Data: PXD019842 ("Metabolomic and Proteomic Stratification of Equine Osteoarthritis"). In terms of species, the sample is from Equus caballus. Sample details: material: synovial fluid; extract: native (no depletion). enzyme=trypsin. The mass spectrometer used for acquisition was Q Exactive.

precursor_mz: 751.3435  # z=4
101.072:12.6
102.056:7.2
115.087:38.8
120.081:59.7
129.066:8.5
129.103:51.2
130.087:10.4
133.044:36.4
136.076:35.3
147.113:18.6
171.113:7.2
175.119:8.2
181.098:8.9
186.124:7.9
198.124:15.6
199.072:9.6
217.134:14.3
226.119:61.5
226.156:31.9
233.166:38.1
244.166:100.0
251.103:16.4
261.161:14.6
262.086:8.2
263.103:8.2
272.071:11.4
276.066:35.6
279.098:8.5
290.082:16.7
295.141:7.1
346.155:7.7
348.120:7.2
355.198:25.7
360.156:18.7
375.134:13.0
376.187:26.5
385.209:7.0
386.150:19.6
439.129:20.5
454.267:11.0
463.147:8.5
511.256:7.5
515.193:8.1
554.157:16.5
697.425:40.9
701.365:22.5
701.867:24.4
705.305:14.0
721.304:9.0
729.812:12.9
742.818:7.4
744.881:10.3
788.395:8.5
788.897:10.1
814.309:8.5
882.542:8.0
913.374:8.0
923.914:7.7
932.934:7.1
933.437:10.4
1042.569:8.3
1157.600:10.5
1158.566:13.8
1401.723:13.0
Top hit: LFDYC(cam)DVPQC(cam)ESSPFDC(cam)GKPKVEPK 0.99
Chemical formula: C131H196N32O43S3 | Precursor mass error: +5.1 ppm | Bond coverage: 14 of 24 | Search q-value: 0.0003 | Precursor neutral mass: 3001.345 Da | Order not fixed by the main ion series: L1-F2, Y4-D6, P8-Q9, C10-E11, P14-F15, G18-K19, P20-E23
What each peak is:
y1+ 147.113
y2+ 244.166
y6+ 697.425
y8+ 882.542
y9+ 1042.569
y10+ 1157.600
y12+ 1401.723
y12++ 701.365
y13++ 744.881
y14++ 788.395
y16++ 932.934
b2+ 261.161
b3+ 376.187
b6+ 814.309
b7+ 913.374
y1-H2O+ 129.103
y1-NH3+ 130.087
y2-H2O+ 226.156
y3-H2O+ 355.198
y4-H2O+ 454.267
a2+ 233.166
int(GK) 186.124
int(PQ-CO) 198.124
int(PQ) 226.119
int(DY-CO) 251.103
int(C(cam)E-CO) 262.086
int(FD) 263.103
int(C(cam)E-H2O) 272.071
int(C(cam)D) 276.066
int(DY) 279.098
int(C(cam)E) 290.082
int(C(cam)GK) 346.155
int(PFD) 360.156
int(C(cam)DV) 375.134
int(PQC(cam)) 386.150
int(DYC(cam)) 439.129
int(PQC(cam)E) 515.193
int(DYC(cam)D) 554.157
int(PFDC(cam)GK) 705.305
immonium Q 101.072
immonium E 102.056
immonium F 120.081
immonium C(cam) 133.044
immonium Y 136.076
y12++ iso1 701.867
y14++ iso1 788.897
y16++ iso1 933.437